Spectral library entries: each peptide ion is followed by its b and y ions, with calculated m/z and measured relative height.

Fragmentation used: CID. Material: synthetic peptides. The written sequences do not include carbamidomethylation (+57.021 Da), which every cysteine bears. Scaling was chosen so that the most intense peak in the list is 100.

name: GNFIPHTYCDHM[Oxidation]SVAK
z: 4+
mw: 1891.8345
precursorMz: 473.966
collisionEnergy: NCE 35
mz: [147.113,159.113,172.072,218.150,230.120,268.462,276.147,317.218,319.140,333.672,376.160,384.195,402.189,404.250,409.843,432.224,448.193,455.529,465.727,482.205,487.880,497.204,525.575,526.215,529.277,545.742,551.286,559.238,563.736,574.597,582.917,603.256,612.612,614.260,666.336,682.790,731.316,745.303,767.383,803.372,861.392,963.402,1126.466]
intensity: [1,1,4,1,1,1,1,1,2,1,1,1,1,1,1,1,1,4,40,10,100,1,22,22,1,1,1,1,1,1,1,1,1,3,1,1,7,1,1,1,1,1,1]
ann: ["y1","y3++","b2","y2","y6+++","y7+++","y5++","y3","b3","b6++","y9+++","b7++","y7++","y4","y10+++","b4","b11+++","y11+++","b8++","y8++","y12+++","b12+++","y13+++","b13+++","b5","b9++","y5","b14+++","y9++","y14+++","b15+++","b10++","y15+++","y10++","b6","y11++","y12++","b12++","b7","y7","y14++","y8","y9"]

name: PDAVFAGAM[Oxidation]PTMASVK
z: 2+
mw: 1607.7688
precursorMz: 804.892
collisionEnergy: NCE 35
mz: [246.181,284.124,333.213,383.193,404.250,476.236,530.261,535.291,540.265,601.298,613.799,636.339,658.320,663.333,698.852,729.357,733.391,756.365,876.392,880.427,951.464,973.445,1008.485,1074.492,1079.522,1205.533,1226.591,1276.570,1325.659,1363.602,1396.696,1462.671,1511.723]
intensity: [2,18,6,23,5,1,18,4,1,38,6,1,8,4,5,18,60,2,32,25,19,1,100,2,62,5,68,7,4,4,2,6,1]
ann: ["y2","b3","y3","b4","y4","y9++","b5","y5","y11++","b6","y12++","y6","b7","y13++","y14++","b8","y7","y15++","b9","y8","y9","b10","y10","b11","y11","b12","y12","b13","y13","b14","y14","b15","y15"]

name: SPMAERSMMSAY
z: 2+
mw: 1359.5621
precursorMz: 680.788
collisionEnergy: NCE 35
mz: [253.118,316.133,336.660,340.150,380.176,387.170,423.186,445.697,471.191,487.707,511.217,516.212,523.226,554.733,588.746,590.251,602.231,637.272,672.313,689.263,759.345,845.364,890.386,974.407,1021.426,1045.444,1108.458,1176.485,1179.495,1273.537]
intensity: [16,2,1,14,1,6,2,4,16,1,14,12,1,30,4,100,5,8,36,2,8,9,41,13,67,12,28,6,21,1]
ann: ["y2","b3","b6++","y3","b7++","b4","y7++","b8++","y4","y8++","b9++","b5","y9++","b10++","y10++","b11++","y5","y11++","b6","y6","b7","y7","b8","y8","b9","y9","b10","y10","b11","y11"]

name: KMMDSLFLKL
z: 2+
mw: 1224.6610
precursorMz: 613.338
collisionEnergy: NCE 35
mz: [260.143,260.197,297.125,317.220,373.281,391.183,418.250,427.201,483.743,483.770,506.210,520.349,547.790,549.290,593.242,633.433,706.326,720.465,835.492,853.395,966.479,966.533,1094.574,1097.573]
intensity: [17,17,1,1,8,2,1,1,1,1,24,7,3,1,2,2,10,26,12,24,100,100,5,33]
ann: ["b2","y2","b5++","y5++","y3","b3","y7++","b7++","b8++","y8++","b4","y4","b9++","y9++","b5","y5","b6","y6","y7","b7","b8","y8","b9","y9"]

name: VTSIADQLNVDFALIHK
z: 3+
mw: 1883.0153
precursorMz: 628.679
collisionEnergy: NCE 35
mz: [199.132,201.123,284.172,288.155,364.726,397.256,401.239,422.240,472.277,510.340,528.795,581.377,585.338,587.304,715.362,728.445,828.446,843.472,942.489,942.541,1041.557,1056.584,1156.584,1169.668,1297.726,1374.690,1412.753,1483.790]
intensity: [1,13,3,1,4,2,4,1,6,2,8,2,11,1,1,3,1,100,3,3,1,2,1,1,1,1,1,1]
ann: ["y3++","b2","y2","b3","y6++","y3","b4","y7++","b5","y4","y9++","y5","y10++","b6","b7","y6","b8","y7","b9","y8","b10","y9","b11","y10","y11","b13","y12","y13"]

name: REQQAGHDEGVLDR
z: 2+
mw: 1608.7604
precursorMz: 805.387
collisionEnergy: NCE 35
mz: [286.151,290.146,402.198,403.230,404.196,414.210,499.239,502.298,526.231,542.268,554.742,559.320,598.786,604.276,613.305,660.818,670.327,688.362,718.332,807.386,922.413,940.448,997.470,1051.455,1068.507,1108.477,1196.565,1207.545,1320.629,1324.624,1435.656,1453.667]
intensity: [1,2,2,6,1,3,1,4,5,5,8,30,1,7,5,10,17,95,11,4,100,16,9,14,3,1,1,3,1,2,38,5]
ann: ["b2","y2","y7++","y3","b7++","b3","y9++","y4","b9++","b4","b10++","y5","y11++","b11++","b5","b12++","b6","y6","b13++","b7","b8","y8","y9","b9","y10","b10","y11","b11","b12","y12","b13","y13"]

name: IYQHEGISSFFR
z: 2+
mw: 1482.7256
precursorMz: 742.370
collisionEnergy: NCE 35
mz: [277.155,322.187,405.213,407.216,469.256,471.738,508.246,540.267,542.272,556.288,581.780,604.296,643.320,655.314,671.315,685.828,728.336,756.404,813.425,841.420,928.452,942.468,1015.484,1079.527,1162.553,1207.585,1309.621,1370.649]
intensity: [5,6,9,1,7,2,1,44,13,13,1,16,58,1,47,30,13,12,100,31,6,72,3,80,5,14,5,1]
ann: ["b2","y2","b3","y7++","y3","y8++","b9++","y9++","b4","y4","b10++","y10++","y5","b11++","b5","y11++","b6","y6","y7","b7","b8","y8","b9","y9","b10","y10","b11","y11"]

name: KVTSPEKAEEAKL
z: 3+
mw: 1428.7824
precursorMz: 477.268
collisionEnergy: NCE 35
mz: [132.102,165.113,166.121,228.171,257.155,260.197,295.163,321.676,329.218,330.682,331.234,385.724,394.729,416.250,421.243,459.251,460.277,485.764,507.777,513.303,550.285,551.293,585.804,589.319,601.817,642.346,649.851,651.351,660.356,770.441,788.451,841.478,917.494,970.520,1014.547,1099.563,1101.579,1170.600,1202.626]
intensity: [1,1,1,3,1,4,1,1,4,4,20,2,6,5,3,4,9,4,22,1,24,13,22,8,48,21,38,100,18,5,2,1,1,1,3,1,1,1,1]
ann: ["y1","b3++","y3++","b2","b5++","y2","y5++","b6++","b3","y6++","y3","b7++","y7++","b4","b8++","y8++","y4","b9++","y9++","b5","b10++","y10++","b11++","y5","y11++","b6","b12++","y12++","y6","b7","y7","b8","y8","b9","y9","b10","y10","b11","y11"]

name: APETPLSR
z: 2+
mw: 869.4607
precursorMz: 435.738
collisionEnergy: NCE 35
mz: [169.097,175.119,236.648,262.151,287.171,298.140,351.693,375.235,399.187,400.219,472.288,496.240,573.336,609.324,696.356,702.378,799.431]
intensity: [9,1,9,4,1,7,1,2,12,100,36,1,23,1,1,28,1]
ann: ["b2","y1","y4++","y2","y5++","b3","y6++","y3","b4","y7++","y4","b5","y5","b6","b7","y6","y7"]

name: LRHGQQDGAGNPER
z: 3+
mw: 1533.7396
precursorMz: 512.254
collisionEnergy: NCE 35
mz: [175.119,258.132,270.192,296.669,350.672,360.699,401.214,407.251,408.186,418.212,446.723,472.215,482.241,567.774,572.279,592.331,633.284,643.316,680.821,700.337,815.364,835.417,943.423,1134.540]
intensity: [5,2,11,14,9,19,42,25,2,100,40,6,85,34,63,25,42,12,10,37,19,5,2,3]
ann: ["y1","y4++","b2","b5++","y7++","b6++","y3","b3","y8++","b7++","b8++","y9++","b9++","b11++","y5","b5","y12++","y6","b13++","y7","y8","b7","y9","b11"]

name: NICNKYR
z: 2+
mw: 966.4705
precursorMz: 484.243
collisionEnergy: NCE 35
mz: [175.119,228.134,290.664,338.182,370.679,388.165,397.187,427.221,466.277,502.208,580.320,630.303,740.351,793.366,853.435]
intensity: [7,10,1,17,42,13,2,35,26,3,22,2,100,5,1]
ann: ["y1","b2","y4++","y2","y5++","b3","b6++","y6++","y3","b4","y4","b5","y5","b6","y6"]

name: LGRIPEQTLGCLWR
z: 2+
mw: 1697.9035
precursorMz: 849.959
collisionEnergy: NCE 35
mz: [327.214,361.198,440.298,448.253,453.237,474.282,504.795,517.266,533.306,537.351,581.787,613.322,630.314,634.313,666.393,669.864,686.856,691.334,762.903,764.906,793.417,794.452,804.419,895.500,905.466,1008.584,1033.525,1065.605,1162.567,1225.636,1259.620,1338.720,1372.704,1524.799,1528.805]
intensity: [21,3,8,2,1,4,3,3,2,1,1,2,6,6,34,1,5,17,4,13,5,10,42,4,14,13,42,7,4,8,100,12,21,18,1]
ann: ["b3","y2","b4","b8++","y7++","y3","b9++","y8++","b10++","b5","y9++","b11++","y10++","y4","b6","b12++","y11++","y5","b13++","y12++","y13++","b7","y6","b8","y7","b9","y8","b10","y9","b11","y10","b12","y11","b13","y12"]

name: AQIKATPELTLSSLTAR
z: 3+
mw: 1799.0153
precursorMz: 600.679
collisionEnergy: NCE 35
mz: [175.119,200.103,221.145,230.648,246.156,274.164,307.187,313.187,317.680,347.204,374.222,420.235,424.745,441.282,460.288,476.777,481.287,512.319,527.301,545.809,547.320,583.843,613.367,627.359,634.352,670.875,680.378,710.420,727.417,744.425,747.436,777.940,800.967,813.459,839.462,848.484,864.996,952.546,961.568,1053.594,1090.610,1166.678,1187.663,1253.710,1453.826]
intensity: [1,1,1,1,9,1,1,2,1,28,3,2,3,4,25,11,2,4,49,2,38,44,12,42,100,14,1,2,29,1,17,40,3,12,7,8,1,8,1,4,1,1,1,1,1]
ann: ["y1","b2","b4++","y4++","y2","y5++","b6++","b3","y6++","y3","y7++","b8++","y8++","b4","y4","b9++","y9++","b5","b10++","y10++","y5","b11++","b6","b12++","y6","b13++","y13++","b7","b14++","y14++","y7","b15++","y15++","b16++","b8","y8","y16++","b9","y9","b10","y10","b11","y11","b12","b14"]